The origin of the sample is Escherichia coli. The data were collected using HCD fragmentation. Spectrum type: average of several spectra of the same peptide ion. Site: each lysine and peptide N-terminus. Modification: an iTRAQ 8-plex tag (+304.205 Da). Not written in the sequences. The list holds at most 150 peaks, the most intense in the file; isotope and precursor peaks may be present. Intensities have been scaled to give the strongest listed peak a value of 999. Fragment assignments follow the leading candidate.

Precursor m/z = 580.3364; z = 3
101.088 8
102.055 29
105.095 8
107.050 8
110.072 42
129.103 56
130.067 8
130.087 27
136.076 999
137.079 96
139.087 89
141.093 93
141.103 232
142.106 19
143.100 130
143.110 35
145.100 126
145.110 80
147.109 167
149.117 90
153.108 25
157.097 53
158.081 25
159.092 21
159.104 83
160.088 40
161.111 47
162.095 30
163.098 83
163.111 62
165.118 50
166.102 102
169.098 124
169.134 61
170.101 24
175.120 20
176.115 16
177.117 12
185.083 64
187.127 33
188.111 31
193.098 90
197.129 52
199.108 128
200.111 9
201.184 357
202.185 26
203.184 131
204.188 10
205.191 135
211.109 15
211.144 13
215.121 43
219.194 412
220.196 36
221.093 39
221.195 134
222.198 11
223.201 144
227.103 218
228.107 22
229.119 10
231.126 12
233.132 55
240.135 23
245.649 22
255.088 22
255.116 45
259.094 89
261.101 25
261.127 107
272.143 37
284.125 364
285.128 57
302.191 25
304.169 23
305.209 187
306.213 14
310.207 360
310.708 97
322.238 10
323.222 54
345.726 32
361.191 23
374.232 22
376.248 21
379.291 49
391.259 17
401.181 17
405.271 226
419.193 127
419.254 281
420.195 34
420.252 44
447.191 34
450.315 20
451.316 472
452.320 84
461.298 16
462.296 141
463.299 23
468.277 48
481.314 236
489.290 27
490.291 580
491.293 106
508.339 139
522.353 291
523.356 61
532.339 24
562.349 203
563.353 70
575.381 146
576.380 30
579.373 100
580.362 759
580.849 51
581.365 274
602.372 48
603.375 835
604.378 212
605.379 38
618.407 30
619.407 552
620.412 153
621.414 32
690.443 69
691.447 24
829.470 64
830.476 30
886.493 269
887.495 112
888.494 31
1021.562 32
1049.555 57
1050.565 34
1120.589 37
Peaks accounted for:
451.316	y1 +K
522.353	y2 +A
619.407	y3 +P
310.207	y3++
690.443	y4 +A
345.726	y4++
419.254	b1 +N
490.291	b2 +A
603.375	b3 +L
829.470	b5 +PE
886.493	b6 +G
1049.555	b7 +Y
1120.589	b8 +A
1021.562	y7-H2O
391.259	a1
462.296	a2
575.381	a3
141.103	internal-AP-CO
169.098	internal-AP
193.098	internal-GY-CO
199.108	internal-PE-CO
211.144	internal-LP
221.093	internal-GY
227.103	internal-PE
240.135	internal-APA
284.125	internal-PEG
447.191	internal-PEGY
102.055	imm E
136.076	imm Y
305.209	whole tag
137.079	imm Y isotope
142.106	internal-AP-CO isotope
170.101	internal-AP isotope
200.111	internal-PE-CO isotope
228.107	internal-PE isotope
285.128	internal-PEG isotope
306.213	whole tag isotope
310.708	y3++ isotope
420.252	b1 isotope
452.320	y1 isotope
463.299	a2 isotope
491.293	b2 isotope
523.356	y2 isotope
576.380	a3 isotope
604.378	b3 isotope
605.379	b3 2nd isotope
620.412	y3 isotope
621.414	y3 2nd isotope
691.447	y4 isotope
830.476	b5 isotope
887.495	b6 isotope
888.494	b6 2nd isotope
1050.565	b7 isotope
Suggested sequence: NALPEGYAPAK
Conf.: 0.99
Molecular formula: C65[13C]14H127N19[15N]2O22; Calculated mass: 1737.9875 Da; From protein: Phosphodiesterase YfcE (yfcE, P67095)